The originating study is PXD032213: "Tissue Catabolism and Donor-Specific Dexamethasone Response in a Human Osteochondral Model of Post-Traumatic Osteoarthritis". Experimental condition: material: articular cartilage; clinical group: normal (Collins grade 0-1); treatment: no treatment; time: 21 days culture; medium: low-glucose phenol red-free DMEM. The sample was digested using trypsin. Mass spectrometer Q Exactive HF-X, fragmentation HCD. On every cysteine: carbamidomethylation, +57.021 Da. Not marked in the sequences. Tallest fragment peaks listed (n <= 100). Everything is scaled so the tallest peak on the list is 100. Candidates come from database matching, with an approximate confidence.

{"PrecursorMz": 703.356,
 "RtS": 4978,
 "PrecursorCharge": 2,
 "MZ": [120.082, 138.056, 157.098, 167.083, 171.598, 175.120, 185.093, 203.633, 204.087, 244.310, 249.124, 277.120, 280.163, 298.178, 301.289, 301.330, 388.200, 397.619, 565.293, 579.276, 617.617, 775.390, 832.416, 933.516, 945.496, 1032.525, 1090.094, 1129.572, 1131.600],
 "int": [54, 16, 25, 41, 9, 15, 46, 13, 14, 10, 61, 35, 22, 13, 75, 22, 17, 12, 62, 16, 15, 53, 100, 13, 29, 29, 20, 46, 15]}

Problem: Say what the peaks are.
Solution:
  175.120 y1 +R
  579.276 y4 +CPF
  775.390 y6 +PV
  388.200 y6^2
  832.416 y7 +G
  945.496 y8 +L
  1032.525 y9 +S
  1129.572 y10 +P
  565.293 y10^2
  277.120 b2 +FE
  249.124 a2
  157.098 internal PS-28
  167.083 internal PS-18
  185.093 internal PS
  280.163 internal PSL-18
  298.178 internal PSL
  120.082 immonium F

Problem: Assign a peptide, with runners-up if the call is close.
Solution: FEPSLGPVCPFR
Confidence: 0.99